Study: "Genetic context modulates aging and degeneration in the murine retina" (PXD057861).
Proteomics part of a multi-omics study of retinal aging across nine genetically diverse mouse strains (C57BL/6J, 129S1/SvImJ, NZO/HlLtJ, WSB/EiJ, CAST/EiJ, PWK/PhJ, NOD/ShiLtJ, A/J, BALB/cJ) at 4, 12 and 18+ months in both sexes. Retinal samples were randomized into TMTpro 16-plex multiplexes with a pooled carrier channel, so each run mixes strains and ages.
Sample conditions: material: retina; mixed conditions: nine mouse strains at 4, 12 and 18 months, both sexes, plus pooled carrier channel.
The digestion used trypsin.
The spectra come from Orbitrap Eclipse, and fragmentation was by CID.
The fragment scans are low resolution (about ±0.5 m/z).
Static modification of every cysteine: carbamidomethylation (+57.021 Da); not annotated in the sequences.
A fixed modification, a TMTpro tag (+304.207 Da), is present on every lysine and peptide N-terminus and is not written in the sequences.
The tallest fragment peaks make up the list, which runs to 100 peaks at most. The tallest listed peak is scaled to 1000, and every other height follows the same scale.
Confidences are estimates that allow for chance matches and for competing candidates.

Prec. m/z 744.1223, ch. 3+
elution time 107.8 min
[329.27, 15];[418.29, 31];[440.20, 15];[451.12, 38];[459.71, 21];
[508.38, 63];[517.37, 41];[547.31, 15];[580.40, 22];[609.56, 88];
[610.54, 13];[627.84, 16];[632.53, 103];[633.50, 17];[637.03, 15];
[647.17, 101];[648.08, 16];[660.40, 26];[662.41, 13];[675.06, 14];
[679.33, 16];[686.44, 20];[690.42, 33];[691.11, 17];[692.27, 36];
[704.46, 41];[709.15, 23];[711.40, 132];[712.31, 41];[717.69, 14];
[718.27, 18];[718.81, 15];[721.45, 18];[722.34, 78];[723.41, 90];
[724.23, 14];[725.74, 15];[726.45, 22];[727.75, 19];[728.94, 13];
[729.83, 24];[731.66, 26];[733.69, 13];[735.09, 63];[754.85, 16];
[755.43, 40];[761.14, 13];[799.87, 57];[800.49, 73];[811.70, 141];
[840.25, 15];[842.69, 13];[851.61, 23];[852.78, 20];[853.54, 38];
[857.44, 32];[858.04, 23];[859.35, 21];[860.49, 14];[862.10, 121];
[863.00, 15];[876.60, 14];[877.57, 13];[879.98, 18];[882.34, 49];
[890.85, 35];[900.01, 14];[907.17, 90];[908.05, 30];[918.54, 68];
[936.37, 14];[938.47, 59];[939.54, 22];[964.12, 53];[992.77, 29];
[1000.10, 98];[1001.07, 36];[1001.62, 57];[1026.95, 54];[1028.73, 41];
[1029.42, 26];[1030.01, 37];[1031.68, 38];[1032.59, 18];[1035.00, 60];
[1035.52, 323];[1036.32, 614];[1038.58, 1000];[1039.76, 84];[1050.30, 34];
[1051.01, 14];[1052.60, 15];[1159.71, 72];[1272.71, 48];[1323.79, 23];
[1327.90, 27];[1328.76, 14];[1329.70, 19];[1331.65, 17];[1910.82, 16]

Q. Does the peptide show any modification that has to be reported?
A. Modifications to report: none.

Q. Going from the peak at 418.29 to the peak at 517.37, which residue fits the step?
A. Delta = 99.08; match: valine (V) (residue mass 99.07).

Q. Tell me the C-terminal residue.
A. Lysine (K)

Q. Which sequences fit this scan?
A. LVDDLKSELTGK (high, 99%)

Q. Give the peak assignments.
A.
b1+: 418.29
y2+: 508.38
b2+: 517.37
y3+: 609.56
y3+ isotope: 610.54
b3+: 632.53
b3+ isotope: 633.50
b6++: 647.17
b7++: 690.42
y4-H2O+: 704.46
y4+: 722.34
y9++: 799.87
b9++: 811.70
y5+: 851.61
y10++: 857.44
b10++: 862.10
b11++: 890.85
y11++: 907.17
y6+: 938.47
y6+ isotope: 939.54

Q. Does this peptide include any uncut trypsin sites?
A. 1, namely after K6.

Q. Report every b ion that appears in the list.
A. b1, b2, b3, b6, b7, b9, b10 and b11.

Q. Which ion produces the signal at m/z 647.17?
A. mz=647.17; ion=b6++; description=the first 6 residues (LVDDLK), charge 2+

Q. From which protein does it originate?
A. Annexin A5 (Anxa5, P48036), residues 63 to 74.